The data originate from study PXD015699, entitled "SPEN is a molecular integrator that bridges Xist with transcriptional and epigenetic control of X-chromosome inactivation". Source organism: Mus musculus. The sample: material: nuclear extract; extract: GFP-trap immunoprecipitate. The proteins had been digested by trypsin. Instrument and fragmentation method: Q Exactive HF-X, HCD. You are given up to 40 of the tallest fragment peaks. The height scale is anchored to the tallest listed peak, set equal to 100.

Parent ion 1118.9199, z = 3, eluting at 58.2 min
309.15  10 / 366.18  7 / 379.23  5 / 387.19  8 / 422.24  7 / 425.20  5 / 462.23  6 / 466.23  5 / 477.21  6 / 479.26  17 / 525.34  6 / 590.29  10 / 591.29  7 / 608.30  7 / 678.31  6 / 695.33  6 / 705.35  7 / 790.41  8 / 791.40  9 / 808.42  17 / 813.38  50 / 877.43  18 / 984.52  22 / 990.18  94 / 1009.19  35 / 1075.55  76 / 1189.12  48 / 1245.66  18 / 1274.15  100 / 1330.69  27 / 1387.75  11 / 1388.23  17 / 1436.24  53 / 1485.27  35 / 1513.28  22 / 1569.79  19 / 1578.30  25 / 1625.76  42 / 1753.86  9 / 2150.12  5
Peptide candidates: {"SIEGPPNLGINLPLSVKPATQNSANHSREDAK": "strong, 90%"}
Modifications: none
Formula: C143H236N44O49
Monoisotopic mass: 3353.7328 Da
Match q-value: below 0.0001
Source protein: Zinc finger protein 532 (Zfp532, S4R2I9)
Location: 961-992
Observed mass: 3353.738 Da
Stretches of unproven order: S1-E3, N11-L12, P13-V16, P18-H26, S27-K32
Ions assigned: [(309.15, "int(PPN)"), (366.18, "int(GPPN)"), (387.19, "b4"), (422.24, "int(PPNL)"), (466.23, "b5-18"), (479.26, "int(PPNLG)"), (525.34, "int(PLSVK)"), (678.31, "b7-17"), (695.33, "b7"), (705.35, "y6"), (790.41, "b8-18"), (791.40, "b8-17"), (808.42, "b8"), (813.38, "y15(2+)"), (877.43, "y16(2+)"), (1075.55, "y20(2+)"), (1189.12, "y22(2+)"), (1245.66, "y23(2+)"), (1274.15, "y24(2+)"), (1330.69, "y25(2+)"), (1387.75, "y26(2+)"), (1436.24, "y27(2+)"), (1513.28, "y29(2+)"), (1625.76, "y15"), (1753.86, "y16"), (2150.12, "y20")]